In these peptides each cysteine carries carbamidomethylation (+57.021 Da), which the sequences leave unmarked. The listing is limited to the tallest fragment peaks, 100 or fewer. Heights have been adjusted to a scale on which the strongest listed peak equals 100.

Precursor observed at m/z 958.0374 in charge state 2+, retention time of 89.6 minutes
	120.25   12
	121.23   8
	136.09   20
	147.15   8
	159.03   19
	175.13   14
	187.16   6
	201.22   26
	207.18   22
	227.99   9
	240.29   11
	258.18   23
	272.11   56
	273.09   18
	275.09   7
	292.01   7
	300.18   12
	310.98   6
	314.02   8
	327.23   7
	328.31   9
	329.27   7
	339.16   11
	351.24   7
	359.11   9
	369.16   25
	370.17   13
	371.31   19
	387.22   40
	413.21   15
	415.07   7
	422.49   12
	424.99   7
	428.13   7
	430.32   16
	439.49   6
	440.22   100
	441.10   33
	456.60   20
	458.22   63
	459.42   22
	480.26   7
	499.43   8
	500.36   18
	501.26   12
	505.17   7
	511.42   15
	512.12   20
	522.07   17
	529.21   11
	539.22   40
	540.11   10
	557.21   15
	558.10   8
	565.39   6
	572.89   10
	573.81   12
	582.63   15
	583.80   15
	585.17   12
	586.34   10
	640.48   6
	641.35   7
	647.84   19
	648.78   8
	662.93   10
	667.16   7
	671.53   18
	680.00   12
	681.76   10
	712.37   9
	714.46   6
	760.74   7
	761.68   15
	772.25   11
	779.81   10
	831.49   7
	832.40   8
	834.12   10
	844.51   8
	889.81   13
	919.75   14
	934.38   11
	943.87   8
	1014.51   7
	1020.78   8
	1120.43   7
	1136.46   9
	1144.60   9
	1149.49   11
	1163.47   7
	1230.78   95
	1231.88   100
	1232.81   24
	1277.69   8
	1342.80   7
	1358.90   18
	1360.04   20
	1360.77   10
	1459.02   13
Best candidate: SVAEAVQPNTSALFILVR - 99%
PTMs: none; Elemental formula: C86H143N23O26; Backbone bonds with an ion: 9 of 17; Measured neutral mass: 1914.060 Da; Residues the ladder does not order: S1-V2, E4-A5, P8-S11, L13-F14, I15-V17
Marked peaks:
* 120.25 = immonium F
* 175.13 = y1
* 187.16 = b2
* 258.18 = b3
* 369.16 = b4-H2O
* 387.22 = b4 or y3
* 430.32 = a5
* 440.22 = b5-H2O
* 441.10 = b5-H2O+i
* 458.22 = b5
* 459.42 = b5+i
* 500.36 = y4
* 539.22 = b6-H2O
* 540.11 = b6-H2O+i
* 557.21 = b6
* 680.00 = y12²⁺
* 760.74 = y6
* 831.49 = y7
* 1230.78 = y11
* 1358.90 = y12

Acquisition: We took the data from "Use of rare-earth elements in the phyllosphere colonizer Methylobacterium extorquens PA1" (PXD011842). Source organism: Methylorubrum extorquens PA1. Sample conditions: strain: PA1; material: bacterial cells. Proteins were subjected to digestion with trypsin. Mass spectrometer Orbitrap Fusion, fragmentation HCD. Fragments were measured at unit resolution, so match them within 0.5 m/z.